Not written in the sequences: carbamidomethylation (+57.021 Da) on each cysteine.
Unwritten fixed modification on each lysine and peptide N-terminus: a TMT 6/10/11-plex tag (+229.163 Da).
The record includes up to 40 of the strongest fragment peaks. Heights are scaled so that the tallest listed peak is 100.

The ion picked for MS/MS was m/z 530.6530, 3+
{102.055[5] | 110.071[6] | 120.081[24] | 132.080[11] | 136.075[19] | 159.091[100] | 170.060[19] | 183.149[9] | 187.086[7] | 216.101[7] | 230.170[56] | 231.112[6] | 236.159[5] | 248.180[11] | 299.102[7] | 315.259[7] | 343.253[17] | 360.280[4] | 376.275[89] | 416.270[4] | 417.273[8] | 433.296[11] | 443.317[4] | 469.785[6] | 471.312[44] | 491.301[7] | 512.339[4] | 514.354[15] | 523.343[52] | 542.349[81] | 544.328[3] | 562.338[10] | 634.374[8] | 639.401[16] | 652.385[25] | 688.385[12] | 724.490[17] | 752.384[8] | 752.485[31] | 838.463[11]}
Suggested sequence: LQAPIWEFK (almost certain)
Modified residues: only the fixed ones | Formula: C72[13C]8H122N14[15N]2O17 | Calculated monoisotopic mass: 1588.9383 Da | Explained intensity: 77% | Bonds covered: 8 of 8 | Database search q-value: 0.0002 | Protein match: Bis(monoacylglycero)phosphate synthase CLN5 (Cln5, Q3UMW8) | Location: 80-88 | Observed mass: 1588.937 Da | Stretches of unproven order: none
Ions assigned: imm(E) = 102.055 | imm(F) = 120.081 | imm(W) = 159.091 | intact tag = 230.170 | a1 = 315.259 | b1 = 343.253 | y1 = 376.275 | a2 = 443.317 | b2 = 471.312 | a3 = 514.354 | y2 = 523.343 | b3 = 542.349 | y3-H2O = 634.374 | b4 = 639.401 | y3 = 652.385 | a5 = 724.490 | b5 = 752.485 | y4 = 838.463

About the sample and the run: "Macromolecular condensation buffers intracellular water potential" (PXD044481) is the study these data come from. The sample under study is from Mus musculus. Sample details: material: primary lung fibroblasts; tmt channels: control, hypoosmotic, hyperosmotic, low temperature, high temperature (duplicates) mixed in one run. The digestion used trypsin. Instrument = Q Exactive; fragmentation = HCD.